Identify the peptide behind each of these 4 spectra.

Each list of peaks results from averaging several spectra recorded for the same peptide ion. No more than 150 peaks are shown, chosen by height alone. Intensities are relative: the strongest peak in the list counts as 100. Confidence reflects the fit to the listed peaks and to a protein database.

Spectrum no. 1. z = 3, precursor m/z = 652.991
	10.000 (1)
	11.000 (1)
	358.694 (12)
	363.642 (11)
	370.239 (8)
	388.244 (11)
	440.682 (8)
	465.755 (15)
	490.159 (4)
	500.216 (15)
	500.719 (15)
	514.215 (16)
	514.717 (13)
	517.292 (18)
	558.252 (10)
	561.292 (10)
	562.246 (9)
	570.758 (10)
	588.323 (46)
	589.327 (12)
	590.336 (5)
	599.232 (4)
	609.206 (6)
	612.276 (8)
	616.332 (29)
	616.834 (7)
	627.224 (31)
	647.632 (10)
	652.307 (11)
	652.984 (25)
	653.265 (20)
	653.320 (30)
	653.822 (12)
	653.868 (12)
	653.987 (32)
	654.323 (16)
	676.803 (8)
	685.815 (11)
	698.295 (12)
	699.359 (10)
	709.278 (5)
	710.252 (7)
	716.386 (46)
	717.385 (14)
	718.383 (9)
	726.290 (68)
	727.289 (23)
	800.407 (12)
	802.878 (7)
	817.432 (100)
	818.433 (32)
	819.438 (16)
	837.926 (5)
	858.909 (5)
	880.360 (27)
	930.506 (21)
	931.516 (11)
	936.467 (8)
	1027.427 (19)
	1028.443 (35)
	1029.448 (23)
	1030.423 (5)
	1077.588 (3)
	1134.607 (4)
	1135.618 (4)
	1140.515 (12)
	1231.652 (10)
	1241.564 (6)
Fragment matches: 358.694 = y6²⁺, 363.642 = b6²⁺, 370.239 = y3-H2O, 388.244 = y3, 440.682 = b8²⁺, 465.755 = y8²⁺, 490.159 = b4, 514.215 = b9²⁺, 514.717 = b9²⁺ isotope, 517.292 = y4, 562.246 = b10-NH3²⁺, 570.758 = b10²⁺, 588.323 = y5, 589.327 = y5 isotope, 590.336 = y5 2nd isotope, 599.232 = a5, 609.206 = b5-H2O, 612.276 = b11-H2O²⁺, 616.332 = y11²⁺, 616.834 = y11²⁺ isotope, 627.224 = b5, 652.984 = precursor³⁺, 653.320 = precursor³⁺ isotope, 676.803 = b12-NH3²⁺, 698.295 = a6, 699.359 = y6-NH3, 709.278 = b6-NH3, 716.386 = y6, 717.385 = y6 isotope, 718.383 = y6 2nd isotope, 726.290 = b6, 727.289 = b6 isotope, 800.407 = y7-NH3, 817.432 = y7, 818.433 = y7 isotope, 819.438 = y7 2nd isotope, 880.360 = b8, 930.506 = y8, 931.516 = y8 isotope, 1027.427 = b9, 1077.588 = y9, 1134.607 = y10, 1135.618 = y10 isotope, 1140.515 = b10, 1231.652 = y11, 1241.564 = b11
ID: C[Carbamidomethyl]SNQHVPGFITQAEQLK (confidence 0.99)
Molecular formula: C84H133N25O27S; Calculated monoisotopic mass: 1955.9523 Da

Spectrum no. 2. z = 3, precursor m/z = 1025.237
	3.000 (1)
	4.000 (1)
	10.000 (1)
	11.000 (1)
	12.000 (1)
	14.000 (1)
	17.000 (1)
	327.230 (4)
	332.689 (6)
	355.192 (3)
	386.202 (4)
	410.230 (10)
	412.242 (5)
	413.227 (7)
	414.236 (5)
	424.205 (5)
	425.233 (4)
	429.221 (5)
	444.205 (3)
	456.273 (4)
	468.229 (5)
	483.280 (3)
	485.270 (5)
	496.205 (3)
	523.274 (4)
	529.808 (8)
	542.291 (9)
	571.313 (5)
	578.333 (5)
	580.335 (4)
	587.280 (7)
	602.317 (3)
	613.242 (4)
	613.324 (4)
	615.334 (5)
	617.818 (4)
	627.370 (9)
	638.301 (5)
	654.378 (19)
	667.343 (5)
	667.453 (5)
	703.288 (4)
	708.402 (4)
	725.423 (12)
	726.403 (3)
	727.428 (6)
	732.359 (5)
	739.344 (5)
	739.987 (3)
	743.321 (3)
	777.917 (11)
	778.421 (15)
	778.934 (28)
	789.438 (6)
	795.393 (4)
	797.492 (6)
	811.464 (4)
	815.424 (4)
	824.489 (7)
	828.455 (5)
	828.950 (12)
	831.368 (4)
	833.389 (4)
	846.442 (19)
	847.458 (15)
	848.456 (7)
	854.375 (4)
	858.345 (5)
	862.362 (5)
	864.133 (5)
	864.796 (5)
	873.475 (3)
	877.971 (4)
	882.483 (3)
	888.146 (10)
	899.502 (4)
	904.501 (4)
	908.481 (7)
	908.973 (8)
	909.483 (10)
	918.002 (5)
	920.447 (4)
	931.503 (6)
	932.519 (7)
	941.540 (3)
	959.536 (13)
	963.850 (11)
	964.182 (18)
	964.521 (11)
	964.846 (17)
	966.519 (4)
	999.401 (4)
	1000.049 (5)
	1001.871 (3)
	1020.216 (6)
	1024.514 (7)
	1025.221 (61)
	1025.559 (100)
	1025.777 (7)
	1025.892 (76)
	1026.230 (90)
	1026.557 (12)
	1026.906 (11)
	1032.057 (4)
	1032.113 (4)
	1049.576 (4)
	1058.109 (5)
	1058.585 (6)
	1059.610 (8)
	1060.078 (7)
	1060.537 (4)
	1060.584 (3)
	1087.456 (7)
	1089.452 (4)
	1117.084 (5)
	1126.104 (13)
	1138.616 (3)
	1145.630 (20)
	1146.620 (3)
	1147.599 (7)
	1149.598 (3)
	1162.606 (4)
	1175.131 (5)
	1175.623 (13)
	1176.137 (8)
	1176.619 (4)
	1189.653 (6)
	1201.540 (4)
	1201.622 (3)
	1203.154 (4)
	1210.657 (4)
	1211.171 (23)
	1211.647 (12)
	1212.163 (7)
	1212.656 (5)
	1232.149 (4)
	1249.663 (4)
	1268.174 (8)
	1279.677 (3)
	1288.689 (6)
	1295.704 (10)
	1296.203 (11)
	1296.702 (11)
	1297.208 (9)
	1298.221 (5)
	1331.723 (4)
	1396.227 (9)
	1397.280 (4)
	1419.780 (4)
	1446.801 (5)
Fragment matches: 410.230 = internal PQAI, 413.227 = b4, 523.274 = b6-H2O, 529.808 = y10²⁺, 654.378 = b7, 725.423 = b8, 777.917 = y15²⁺, 778.421 = y15²⁺ isotope, 789.438 = y7, 824.489 = b9, 828.455 = y16²⁺, 846.442 = y8, 847.458 = y8 isotope, 848.456 = y8 2nd isotope, 899.502 = b19-H2O²⁺, 904.501 = y18-H2O²⁺, 908.481 = b19²⁺, 908.973 = b19²⁺ isotope, 909.483 = b19²⁺ 2nd isotope, 959.536 = y9, 963.850 = y29³⁺, 964.182 = y29³⁺ isotope, 964.521 = y29³⁺ 2nd isotope, 964.846 = y29³⁺ 3rd isotope, 1000.049 = b21-NH3²⁺, 1025.221 = precursor³⁺, 1025.559 = precursor³⁺ isotope, 1025.892 = precursor³⁺ 2nd isotope, 1026.230 = precursor³⁺ 3rd isotope, 1049.576 = b22-NH3²⁺, 1058.109 = b22²⁺, 1058.585 = y10, 1060.078 = y21²⁺, 1060.584 = y21²⁺ isotope, 1117.084 = y22-NH3²⁺, 1145.630 = y11, 1146.620 = y11 isotope, 1149.598 = b12, 1162.606 = b25-H2O²⁺, 1175.131 = y23²⁺, 1175.623 = y23²⁺ isotope, 1176.137 = y23²⁺ 2nd isotope, 1201.622 = y24-H2O²⁺, 1210.657 = y24²⁺, 1295.704 = y26²⁺, 1296.203 = y26²⁺ isotope, 1296.702 = y26²⁺ 2nd isotope, 1297.208 = y26²⁺ 3rd isotope
ID: AIVEAGIAVMGHVGLTPQAISVLGGFRPQGK (confidence 0.90)
Molecular formula: C138H229N39O38S; Calculated monoisotopic mass: 3072.6906 Da

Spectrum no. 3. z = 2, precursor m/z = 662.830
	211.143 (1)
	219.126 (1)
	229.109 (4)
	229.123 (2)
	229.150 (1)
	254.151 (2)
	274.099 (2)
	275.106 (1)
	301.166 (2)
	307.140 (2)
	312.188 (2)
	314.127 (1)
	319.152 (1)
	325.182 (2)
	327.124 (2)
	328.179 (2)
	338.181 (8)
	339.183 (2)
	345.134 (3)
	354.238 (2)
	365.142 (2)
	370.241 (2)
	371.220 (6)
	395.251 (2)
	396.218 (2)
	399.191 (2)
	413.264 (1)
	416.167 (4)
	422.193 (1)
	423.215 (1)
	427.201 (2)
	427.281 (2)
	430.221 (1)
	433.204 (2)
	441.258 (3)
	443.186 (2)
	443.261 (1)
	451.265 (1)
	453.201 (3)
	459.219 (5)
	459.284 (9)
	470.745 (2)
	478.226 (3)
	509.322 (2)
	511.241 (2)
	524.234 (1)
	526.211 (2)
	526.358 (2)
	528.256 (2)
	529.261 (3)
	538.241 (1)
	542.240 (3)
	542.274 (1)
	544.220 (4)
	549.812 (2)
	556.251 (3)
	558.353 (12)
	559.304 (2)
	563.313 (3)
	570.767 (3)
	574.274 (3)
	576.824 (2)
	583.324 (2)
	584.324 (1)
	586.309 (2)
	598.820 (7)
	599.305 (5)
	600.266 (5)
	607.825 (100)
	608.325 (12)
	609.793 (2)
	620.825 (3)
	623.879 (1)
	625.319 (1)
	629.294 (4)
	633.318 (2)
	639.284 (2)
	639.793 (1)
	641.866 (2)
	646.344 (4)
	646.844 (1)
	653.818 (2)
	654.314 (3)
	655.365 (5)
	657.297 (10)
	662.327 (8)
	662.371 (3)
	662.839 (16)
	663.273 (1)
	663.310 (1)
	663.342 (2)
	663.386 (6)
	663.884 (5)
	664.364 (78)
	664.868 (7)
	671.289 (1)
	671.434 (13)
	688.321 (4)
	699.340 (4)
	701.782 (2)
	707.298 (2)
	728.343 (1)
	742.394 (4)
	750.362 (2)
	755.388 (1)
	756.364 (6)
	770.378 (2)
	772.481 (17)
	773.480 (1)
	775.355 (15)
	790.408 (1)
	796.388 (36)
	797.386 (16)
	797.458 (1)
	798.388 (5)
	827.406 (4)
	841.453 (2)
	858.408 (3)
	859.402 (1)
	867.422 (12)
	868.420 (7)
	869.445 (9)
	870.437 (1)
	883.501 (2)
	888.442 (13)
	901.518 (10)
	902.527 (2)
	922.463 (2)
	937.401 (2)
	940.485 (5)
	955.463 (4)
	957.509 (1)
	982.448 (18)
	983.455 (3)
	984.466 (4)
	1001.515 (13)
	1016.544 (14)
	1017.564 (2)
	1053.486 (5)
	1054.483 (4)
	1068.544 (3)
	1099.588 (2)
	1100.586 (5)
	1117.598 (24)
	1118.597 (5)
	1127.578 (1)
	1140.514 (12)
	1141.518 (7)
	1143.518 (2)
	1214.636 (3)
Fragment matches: 254.151 = b3-H2O, 274.099 = internal SAD, 325.182 = b4-H2O, 338.181 = y2, 339.183 = y2 isotope, 345.134 = internal SADA, 453.201 = y3, 459.219 = internal PVFD, 511.241 = b6-H2O, 529.261 = b6, 570.767 = y10²⁺, 600.266 = y4, 653.818 = precursor-H2O²⁺, 654.314 = precursor-NH3²⁺, 699.340 = y5, 796.388 = y6, 797.386 = y6 isotope, 798.388 = y6 2nd isotope, 867.422 = y7, 868.420 = y7 isotope, 982.448 = y8, 983.455 = y8 isotope, 1053.486 = y9, 1054.483 = y9 isotope, 1140.514 = y10, 1141.518 = y10 isotope
ID: ALSADAPVFDYR (confidence 0.99)
Molecular formula: C60H89N15O19; Calculated monoisotopic mass: 1323.6459 Da

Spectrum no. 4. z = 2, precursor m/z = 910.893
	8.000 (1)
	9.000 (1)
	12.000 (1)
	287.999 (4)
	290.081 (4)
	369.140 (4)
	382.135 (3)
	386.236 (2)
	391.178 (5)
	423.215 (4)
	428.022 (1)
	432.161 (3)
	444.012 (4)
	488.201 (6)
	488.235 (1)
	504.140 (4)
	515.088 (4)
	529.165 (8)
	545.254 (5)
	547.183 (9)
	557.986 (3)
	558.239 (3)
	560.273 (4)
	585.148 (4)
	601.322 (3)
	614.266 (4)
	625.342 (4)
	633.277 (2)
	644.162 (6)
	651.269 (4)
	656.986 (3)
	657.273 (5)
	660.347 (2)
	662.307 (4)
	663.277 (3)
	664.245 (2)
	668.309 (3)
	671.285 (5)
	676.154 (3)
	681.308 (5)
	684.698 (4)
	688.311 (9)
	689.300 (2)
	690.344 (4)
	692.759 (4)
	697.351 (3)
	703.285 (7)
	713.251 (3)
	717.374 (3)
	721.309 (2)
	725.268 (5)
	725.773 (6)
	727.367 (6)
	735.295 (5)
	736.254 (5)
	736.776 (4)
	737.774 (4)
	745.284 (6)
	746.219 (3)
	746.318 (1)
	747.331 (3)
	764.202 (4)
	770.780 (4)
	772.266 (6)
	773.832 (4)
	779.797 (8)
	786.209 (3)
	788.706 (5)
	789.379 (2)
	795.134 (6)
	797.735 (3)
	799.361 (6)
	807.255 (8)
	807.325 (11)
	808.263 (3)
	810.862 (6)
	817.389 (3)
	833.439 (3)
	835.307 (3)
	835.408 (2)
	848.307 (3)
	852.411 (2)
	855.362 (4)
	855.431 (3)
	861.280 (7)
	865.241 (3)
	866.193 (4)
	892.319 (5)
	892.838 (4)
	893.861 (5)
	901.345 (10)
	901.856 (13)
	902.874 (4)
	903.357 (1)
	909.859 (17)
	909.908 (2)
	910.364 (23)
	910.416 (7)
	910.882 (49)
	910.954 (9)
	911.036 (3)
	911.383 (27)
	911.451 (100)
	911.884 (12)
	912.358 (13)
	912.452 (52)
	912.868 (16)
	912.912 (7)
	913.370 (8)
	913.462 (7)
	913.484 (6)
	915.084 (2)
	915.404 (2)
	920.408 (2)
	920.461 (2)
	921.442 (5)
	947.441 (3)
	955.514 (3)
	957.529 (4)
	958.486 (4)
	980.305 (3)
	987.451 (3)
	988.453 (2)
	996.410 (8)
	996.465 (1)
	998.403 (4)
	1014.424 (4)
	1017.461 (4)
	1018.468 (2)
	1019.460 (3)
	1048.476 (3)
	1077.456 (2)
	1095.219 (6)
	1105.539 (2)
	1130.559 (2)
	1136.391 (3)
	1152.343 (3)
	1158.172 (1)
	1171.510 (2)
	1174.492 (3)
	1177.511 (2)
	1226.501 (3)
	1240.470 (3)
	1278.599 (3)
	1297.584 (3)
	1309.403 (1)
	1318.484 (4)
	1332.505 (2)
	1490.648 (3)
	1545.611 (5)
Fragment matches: 547.183 = b6, 558.239 = y5-H2O, 633.277 = y6, 688.311 = y13²⁺, 703.285 = y7-NH3, 807.325 = y8, 901.345 = b9, 910.882 = precursor²⁺, 911.383 = precursor²⁺ isotope, 911.884 = precursor²⁺ 2nd isotope, 920.408 = y9, 996.410 = b10-H2O, 1014.424 = b10, 1048.476 = y10, 1177.511 = y11, 1490.648 = y14, 1545.611 = b16
ID: DSGADTPEQLSSGGENEK (confidence 0.90)
Molecular formula: C71H113N21O35; Calculated monoisotopic mass: 1819.7708 Da

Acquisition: Biological source: Zea mays. Precursors were fragmented using CID.